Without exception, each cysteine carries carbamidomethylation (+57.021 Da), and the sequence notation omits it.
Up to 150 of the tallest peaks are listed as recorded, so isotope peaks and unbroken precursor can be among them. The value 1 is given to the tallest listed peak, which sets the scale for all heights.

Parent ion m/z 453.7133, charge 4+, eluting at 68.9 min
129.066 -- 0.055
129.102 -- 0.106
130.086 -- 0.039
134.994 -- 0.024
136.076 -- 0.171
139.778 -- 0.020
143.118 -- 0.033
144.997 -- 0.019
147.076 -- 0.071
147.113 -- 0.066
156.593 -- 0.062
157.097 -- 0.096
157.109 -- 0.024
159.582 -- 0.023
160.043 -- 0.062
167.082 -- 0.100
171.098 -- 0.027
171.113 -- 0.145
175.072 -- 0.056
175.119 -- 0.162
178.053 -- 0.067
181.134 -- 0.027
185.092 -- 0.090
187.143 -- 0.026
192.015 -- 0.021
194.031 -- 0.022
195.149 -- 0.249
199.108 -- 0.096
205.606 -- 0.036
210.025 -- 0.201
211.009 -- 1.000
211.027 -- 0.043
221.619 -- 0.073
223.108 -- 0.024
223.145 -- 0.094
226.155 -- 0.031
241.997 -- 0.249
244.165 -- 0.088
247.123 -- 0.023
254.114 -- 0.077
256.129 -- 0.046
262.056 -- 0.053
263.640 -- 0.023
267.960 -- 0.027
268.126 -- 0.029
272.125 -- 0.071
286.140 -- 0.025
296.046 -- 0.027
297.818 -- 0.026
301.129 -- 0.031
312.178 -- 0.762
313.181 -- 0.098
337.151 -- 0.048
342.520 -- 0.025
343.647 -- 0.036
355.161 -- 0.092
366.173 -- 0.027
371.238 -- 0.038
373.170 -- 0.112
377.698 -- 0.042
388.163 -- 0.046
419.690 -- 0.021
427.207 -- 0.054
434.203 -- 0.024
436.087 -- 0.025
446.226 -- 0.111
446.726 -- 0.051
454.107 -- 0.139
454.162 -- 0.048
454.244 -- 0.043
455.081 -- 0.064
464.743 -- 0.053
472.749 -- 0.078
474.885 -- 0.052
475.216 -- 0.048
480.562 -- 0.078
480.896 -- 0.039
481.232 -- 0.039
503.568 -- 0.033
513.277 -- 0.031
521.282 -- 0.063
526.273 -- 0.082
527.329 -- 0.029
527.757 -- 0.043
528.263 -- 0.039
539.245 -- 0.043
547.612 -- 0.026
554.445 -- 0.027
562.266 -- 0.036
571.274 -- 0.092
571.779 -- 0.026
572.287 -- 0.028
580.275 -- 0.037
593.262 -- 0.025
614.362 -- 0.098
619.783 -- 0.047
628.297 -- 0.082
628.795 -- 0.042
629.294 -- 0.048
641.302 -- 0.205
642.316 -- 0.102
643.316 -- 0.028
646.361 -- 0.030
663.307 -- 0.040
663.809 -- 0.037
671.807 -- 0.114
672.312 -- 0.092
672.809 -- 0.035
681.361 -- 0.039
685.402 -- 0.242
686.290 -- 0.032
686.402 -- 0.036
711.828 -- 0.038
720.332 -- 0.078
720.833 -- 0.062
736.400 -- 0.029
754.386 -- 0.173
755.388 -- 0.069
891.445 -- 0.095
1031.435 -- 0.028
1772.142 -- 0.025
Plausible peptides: {"TPSSPSNSYHIDVDHR": "99%"}
PTMs: none
Chemical formula: C76H114N24O28
Calculated monoisotopic mass: 1810.8234 Da
Share of listed intensity explained: 45%
Bond coverage: 14 of 15
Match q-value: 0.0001
Peak annotations:
- imm Y, 136.076
- y2^2, 156.593
- y1-H2O, 157.109
- a2, 171.113
- y1, 175.119
- b2, 199.108
- int(PSS-H2O), 254.114
- y4^2, 263.640
- b3-H2O, 268.126
- int(PSS), 272.125
- b3, 286.140
- y7^3, 297.818
- y2, 312.178
- y2 13C, 313.181
- b4-H2O, 355.161
- b4, 373.170
- y6^2, 377.698
- int(SYH), 388.163
- y3, 427.207
- y7^2, 446.226
- y7^2 13C, 446.726
- y12^3, 480.562
- y12^3 13C, 480.896
- y12^3 13C2, 481.232
- y4, 526.273
- y8^2, 527.757
- y8^2 13C, 528.263
- b6-H2O, 539.245
- y9-H2O^2, 562.266
- y9^2, 571.274
- y9^2 13C, 571.779
- y10-NH3^2, 619.783
- y10^2, 628.297
- y10^2 13C, 628.795
- y10^2 13C2, 629.294
- y5, 641.302
- y11-NH3^2, 663.307
- y11-NH3^2 13C, 663.809
- y11^2, 671.807
- y11^2 13C, 672.312
- y11^2 13C2, 672.809
- int(PSNSYH), 686.290
- y12-NH3^2, 711.828
- y12^2, 720.332
- y12^2 13C, 720.833
- y6, 754.386
- y6 13C, 755.388
- y7, 891.445

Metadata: The sample was sourced from Drosophila melanogaster. Conditions of this sample: material: whole adult flies; extract: anti-GFP immunoprecipitate. Protein digestion was performed with trypsin. The measurements were made on Q Exactive.